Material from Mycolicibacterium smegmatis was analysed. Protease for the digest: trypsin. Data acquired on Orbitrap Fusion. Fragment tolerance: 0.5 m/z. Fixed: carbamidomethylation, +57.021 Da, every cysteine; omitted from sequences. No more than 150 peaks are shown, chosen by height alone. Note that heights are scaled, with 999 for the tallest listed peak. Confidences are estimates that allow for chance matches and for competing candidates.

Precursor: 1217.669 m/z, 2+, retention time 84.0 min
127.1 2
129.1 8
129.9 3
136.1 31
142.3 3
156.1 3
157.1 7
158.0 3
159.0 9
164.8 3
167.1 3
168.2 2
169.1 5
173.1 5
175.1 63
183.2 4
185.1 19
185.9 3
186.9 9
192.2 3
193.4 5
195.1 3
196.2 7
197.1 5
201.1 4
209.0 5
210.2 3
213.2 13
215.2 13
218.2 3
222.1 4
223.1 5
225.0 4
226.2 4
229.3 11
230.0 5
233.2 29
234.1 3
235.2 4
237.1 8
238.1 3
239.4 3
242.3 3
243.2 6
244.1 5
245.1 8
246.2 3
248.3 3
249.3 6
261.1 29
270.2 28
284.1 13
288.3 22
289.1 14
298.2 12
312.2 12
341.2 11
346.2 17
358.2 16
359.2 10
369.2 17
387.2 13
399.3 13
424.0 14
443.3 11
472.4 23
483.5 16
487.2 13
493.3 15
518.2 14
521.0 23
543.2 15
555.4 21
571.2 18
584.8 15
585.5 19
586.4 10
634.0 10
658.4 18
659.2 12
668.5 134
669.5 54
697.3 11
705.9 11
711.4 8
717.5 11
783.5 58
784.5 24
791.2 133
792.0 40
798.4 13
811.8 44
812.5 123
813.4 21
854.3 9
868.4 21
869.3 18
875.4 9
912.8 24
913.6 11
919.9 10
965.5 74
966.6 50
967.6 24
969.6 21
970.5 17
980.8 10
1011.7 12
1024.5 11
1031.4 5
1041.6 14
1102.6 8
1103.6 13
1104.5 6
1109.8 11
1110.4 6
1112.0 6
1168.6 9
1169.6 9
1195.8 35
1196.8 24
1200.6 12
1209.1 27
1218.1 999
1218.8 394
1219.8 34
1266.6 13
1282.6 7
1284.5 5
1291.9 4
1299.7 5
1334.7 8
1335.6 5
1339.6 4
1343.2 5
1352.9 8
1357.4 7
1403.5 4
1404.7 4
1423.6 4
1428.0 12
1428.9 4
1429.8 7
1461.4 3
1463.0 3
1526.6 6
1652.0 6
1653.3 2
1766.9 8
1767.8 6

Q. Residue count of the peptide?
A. 23 amino acid residues.

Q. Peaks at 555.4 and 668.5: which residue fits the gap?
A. For a gap of 113.1, the match is leucine or isoleucine (L/I), with residue mass 113.1.

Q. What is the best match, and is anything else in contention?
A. IVGVIEQDTGARPISDDLPALVR
Estimated confidence: almost certain, 98%

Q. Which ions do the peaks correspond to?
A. 157.1 is y1-H2O | 175.1 is y1 | 185.1 is a2 | 213.2 is b2 | 242.3 is a3 | 270.2 is b3 | 341.2 is a4 | 369.2 is b4 | 387.2 is y3 | 555.4 is y5 | 668.5 is y6 | 669.5 is y6 isotope | 783.5 is y7 | 784.5 is y7 isotope | 791.2 is y15++ | 912.8 is y17++ | 1195.8 is y11 | 1196.8 is y11 isotope | 1334.7 is y12-NH3 | 1335.6 is y12-NH3 isotope | 1652.0 is b16 | 1766.9 is b17 | 1767.8 is b17 isotope

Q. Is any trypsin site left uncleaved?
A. Zero.

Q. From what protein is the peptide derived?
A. TetR-family transcriptional regulator (MSMEI_0981, I7FZQ1), residues 159 to 181 (shared; other genes: 1).